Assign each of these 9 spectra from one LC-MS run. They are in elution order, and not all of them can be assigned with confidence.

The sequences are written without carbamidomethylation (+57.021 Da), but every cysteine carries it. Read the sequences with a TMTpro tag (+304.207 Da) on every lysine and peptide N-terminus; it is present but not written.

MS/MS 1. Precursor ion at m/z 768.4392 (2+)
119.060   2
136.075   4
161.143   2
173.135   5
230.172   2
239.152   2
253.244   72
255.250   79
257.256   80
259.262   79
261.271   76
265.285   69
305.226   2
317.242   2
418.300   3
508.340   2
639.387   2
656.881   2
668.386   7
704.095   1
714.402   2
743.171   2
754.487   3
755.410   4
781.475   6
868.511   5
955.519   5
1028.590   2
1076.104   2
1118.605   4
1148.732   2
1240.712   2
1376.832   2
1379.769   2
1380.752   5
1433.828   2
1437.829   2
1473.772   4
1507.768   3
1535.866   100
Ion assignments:
508.34 y2+
755.41 y4+
955.52 y6+
1118.61 y7+
418.30 b1+
668.39 b3+
781.48 b4+
868.51 b5+
1535.87 prec+
136.08 imm Y
Putative IDs:
1. IYSLSCGK: fairly confident, 90%
Elemental formula: C56[13C]14H116N12[15N]4O19S; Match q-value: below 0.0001; Order taken from the database: G7-K8

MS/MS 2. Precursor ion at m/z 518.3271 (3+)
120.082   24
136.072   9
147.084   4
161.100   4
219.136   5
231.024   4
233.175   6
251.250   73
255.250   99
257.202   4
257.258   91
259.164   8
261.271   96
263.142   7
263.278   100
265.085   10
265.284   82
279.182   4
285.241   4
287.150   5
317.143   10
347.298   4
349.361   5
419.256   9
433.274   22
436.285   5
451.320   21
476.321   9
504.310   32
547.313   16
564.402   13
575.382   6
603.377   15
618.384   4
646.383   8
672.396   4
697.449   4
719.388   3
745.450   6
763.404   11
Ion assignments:
451.32 y1+
564.40 y2+
433.27 b1+
504.31 b2+
603.38 b3+
763.40 b4+
476.32 a2+
575.38 a3+
Putative IDs:
1. QAVCILIK: confident, 99%
Elemental formula: C58[13C]14H127N13[15N]4O17S; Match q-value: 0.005; Order taken from the database: none

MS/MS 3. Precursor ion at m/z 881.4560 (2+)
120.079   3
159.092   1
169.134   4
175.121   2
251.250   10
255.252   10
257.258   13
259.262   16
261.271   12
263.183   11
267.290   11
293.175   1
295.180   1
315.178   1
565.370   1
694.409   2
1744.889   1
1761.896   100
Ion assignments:
175.12 y1+
565.37 b2+
694.41 b3+
1761.90 prec+
120.08 imm F
Putative IDs:
1. IFEGMPVTFTCR: fairly confident, 90%
Elemental formula: C73[13C]7H125N17[15N]2O21S2; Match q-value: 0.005; Order taken from the database: I1-F2, G4-C11

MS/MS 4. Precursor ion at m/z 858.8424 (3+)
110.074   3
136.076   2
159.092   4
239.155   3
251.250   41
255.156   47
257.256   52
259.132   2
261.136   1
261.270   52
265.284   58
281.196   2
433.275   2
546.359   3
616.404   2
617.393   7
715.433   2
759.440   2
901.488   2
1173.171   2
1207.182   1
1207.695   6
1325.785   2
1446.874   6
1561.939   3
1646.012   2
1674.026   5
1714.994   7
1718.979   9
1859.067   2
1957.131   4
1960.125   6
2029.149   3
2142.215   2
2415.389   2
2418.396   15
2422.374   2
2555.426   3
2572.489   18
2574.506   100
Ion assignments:
715.43 y3+
901.49 y5+
1446.87 y7+
1561.94 y8+
2029.15 y12+
2142.22 y13+
433.28 b1+
546.36 b2+
617.39 b3+
1674.03 b9+
2574.51 prec+
136.08 imm Y
159.09 imm W
Putative IDs:
1. QLAPIWDKLGETYK: fairly confident, 90%
Elemental formula: C102[13C]21H195N21[15N]6O31; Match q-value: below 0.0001; Order taken from the database: P4-W6, K8-L9, G10-E11, T12-K14

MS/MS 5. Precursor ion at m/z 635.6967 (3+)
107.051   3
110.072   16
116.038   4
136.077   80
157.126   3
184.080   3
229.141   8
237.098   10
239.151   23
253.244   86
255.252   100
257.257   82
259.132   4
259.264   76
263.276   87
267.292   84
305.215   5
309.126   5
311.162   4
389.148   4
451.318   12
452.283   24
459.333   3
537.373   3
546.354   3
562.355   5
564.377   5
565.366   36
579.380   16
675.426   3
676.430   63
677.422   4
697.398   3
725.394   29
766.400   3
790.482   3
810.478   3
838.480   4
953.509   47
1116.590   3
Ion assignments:
451.32 y1+
579.38 y2+
676.43 y3+
452.28 b1+
565.37 b2+
725.39 b3+
838.48 b4+
953.51 b5+
562.36 y2-NH3+
537.37 a2+
697.40 a3+
389.15 CLD internal
136.08 imm Y
305.22 cleaved tag
Putative IDs:
1. FLCLDYIPQK: confident, 99%
Elemental formula: C77[13C]14H143N15[15N]4O22S; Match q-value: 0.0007; Order taken from the database: Y6-I7

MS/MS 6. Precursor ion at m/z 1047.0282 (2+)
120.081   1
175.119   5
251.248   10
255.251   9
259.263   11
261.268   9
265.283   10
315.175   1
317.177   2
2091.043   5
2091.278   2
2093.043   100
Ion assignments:
175.12 y1+
2093.04 prec+
120.08 imm F
Putative IDs:
1. LMFNSPGFVEFVMDR: tentative, 60%

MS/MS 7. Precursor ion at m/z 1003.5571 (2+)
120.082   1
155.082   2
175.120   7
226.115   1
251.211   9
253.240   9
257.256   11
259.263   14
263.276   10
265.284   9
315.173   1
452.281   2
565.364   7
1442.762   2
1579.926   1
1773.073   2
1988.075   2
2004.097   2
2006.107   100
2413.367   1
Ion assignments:
175.12 y1+
452.28 b1+
565.36 b2+
2006.11 prec+
120.08 imm F
Putative IDs:
1. FIPGAALNGMVDLLDR: tentative, 60%

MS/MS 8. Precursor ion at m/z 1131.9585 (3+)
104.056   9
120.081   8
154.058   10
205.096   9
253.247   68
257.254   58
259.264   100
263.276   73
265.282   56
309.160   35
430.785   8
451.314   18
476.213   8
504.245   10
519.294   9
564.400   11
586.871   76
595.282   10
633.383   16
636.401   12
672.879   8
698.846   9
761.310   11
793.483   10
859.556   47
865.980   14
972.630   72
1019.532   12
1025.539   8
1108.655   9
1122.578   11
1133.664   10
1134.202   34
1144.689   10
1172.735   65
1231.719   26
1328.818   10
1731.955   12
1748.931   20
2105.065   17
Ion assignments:
451.31 y1+
564.40 y2+
1172.74 y8+
586.87 y8++
636.40 y9++
1328.82 y10+
633.38 b3+
859.56 b5+
972.63 b6+
1144.69 b8+
1231.72 b9+
1748.93 b14+
2105.07 b18-H2O+
Putative IDs:
1. TNILLLGDSMGDLTMADGVPGVQNILK: fairly confident, 90%
Elemental formula: C136[13C]14H255N33[15N]4O46S2; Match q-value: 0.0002; Order taken from the database: T1-I3, G7-D8, M10-T14, M15-D17, P20-I25

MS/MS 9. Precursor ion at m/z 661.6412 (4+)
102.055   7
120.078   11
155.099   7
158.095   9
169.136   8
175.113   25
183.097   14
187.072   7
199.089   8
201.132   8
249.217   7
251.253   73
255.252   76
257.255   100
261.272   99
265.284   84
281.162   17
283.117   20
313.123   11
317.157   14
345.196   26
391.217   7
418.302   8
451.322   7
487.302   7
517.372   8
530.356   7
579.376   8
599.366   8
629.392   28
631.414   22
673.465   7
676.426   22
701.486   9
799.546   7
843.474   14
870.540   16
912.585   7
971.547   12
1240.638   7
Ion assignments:
451.32 y1+
579.38 y2+
676.43 y3+
418.30 b1+
517.37 b2+
631.41 b3+
843.47 b5+
971.55 b6+
102.06 imm E
Putative IDs:
1. LVNPDQLLNEIMAVLPQK: fairly confident, 90%
Elemental formula: C107[13C]14H205N25[15N]4O33S; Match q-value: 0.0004; Order taken from the database: P4-D5, L7-L15

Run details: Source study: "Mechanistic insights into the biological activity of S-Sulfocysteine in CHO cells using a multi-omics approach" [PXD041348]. The sample originates from Cricetulus griseus. The sample: run type: fraction series; strain: CHO-K1 GS; material: cells; extract: tryptic peptides, high pH reversed-phase fraction; fraction: fraction 4. Protease for the digest: trypsin. Spectra were acquired on timsTOF Pro.